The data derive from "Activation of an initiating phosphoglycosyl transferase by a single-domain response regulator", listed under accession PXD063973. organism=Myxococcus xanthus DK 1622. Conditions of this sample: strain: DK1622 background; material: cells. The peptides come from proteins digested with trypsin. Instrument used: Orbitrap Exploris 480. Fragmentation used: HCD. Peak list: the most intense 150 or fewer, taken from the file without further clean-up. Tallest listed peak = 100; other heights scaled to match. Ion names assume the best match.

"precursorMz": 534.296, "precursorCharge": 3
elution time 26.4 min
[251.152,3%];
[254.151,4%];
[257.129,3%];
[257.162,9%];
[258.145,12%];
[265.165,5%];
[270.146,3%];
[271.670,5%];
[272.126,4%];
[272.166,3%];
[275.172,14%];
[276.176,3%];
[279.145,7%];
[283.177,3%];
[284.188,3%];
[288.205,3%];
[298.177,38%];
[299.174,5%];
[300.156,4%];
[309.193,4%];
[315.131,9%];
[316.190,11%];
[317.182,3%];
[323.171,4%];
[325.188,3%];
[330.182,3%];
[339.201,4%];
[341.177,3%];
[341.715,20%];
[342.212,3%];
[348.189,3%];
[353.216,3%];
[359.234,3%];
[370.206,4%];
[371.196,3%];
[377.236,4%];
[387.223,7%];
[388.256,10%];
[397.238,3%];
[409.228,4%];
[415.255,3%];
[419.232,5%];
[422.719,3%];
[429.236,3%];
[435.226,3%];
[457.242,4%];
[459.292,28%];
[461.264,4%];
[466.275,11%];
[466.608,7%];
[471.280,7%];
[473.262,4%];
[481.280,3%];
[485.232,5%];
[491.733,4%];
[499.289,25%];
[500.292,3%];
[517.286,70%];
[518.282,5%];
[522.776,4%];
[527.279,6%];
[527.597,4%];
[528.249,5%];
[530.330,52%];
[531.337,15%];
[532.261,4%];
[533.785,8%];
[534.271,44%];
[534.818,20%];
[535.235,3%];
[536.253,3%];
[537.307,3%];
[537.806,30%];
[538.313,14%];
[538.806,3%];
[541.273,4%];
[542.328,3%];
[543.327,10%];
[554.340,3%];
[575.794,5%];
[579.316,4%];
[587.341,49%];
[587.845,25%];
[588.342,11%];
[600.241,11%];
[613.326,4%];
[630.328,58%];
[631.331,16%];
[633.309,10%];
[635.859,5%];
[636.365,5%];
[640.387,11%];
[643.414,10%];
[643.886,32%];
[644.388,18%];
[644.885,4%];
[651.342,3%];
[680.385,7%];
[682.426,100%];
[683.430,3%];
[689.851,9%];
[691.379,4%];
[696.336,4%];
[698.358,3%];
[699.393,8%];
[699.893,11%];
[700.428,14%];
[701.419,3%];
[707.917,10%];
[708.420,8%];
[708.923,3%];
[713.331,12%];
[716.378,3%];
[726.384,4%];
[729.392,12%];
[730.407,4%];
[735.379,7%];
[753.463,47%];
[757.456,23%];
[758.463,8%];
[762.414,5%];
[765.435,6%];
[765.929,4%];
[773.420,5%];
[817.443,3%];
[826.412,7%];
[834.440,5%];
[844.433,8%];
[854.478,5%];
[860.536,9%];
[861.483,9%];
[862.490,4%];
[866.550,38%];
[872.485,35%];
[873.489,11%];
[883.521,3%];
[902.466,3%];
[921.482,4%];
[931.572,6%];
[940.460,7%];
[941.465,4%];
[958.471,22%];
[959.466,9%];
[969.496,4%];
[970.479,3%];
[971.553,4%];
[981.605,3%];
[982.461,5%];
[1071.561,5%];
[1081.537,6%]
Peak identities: 275.172 [y2], 388.256 [y3], 459.292 [y4], 530.330 [y5], 643.414 [y6], 700.428 [y7], 757.456 [y8], 872.485 [y9], 971.553 [y10], 499.289 [b5], 630.328 [b6], 729.392 [b7], 844.433 [b8], 422.719 [b8^2+], 958.471 [b10], 1071.561 [b11], 257.162 [y2-18], 258.145 [y2-17], 342.212 [y7-17^2+], 854.478 [y9-18], 481.280 [b5-18], 826.412 [b8-18], 940.460 [b10-18], 527.279 [b11-18^2+], 272.126 [int VDG], 299.174 [int GGLA], 300.156 [int ALD], 276.176 [y2 iso1], 500.292 [b5 iso1], 531.337 [y5 iso1], 631.331 [b6 iso1], 758.463 [y8 iso1], 873.489 [y9 iso1], 941.465 [b10-18 iso1], 959.466 [b10 iso1]
Likeliest peptide: KALDAMVDGGLAAIQK
ID confidence: 0.99
Other possibilities: none
Formula: C69H121N19O22S
Matched intensity: 30%
Protein: Ribonuclease PH (rph, Q1DAT4)
Stretches of unproven order: K1-A5, Q15-K16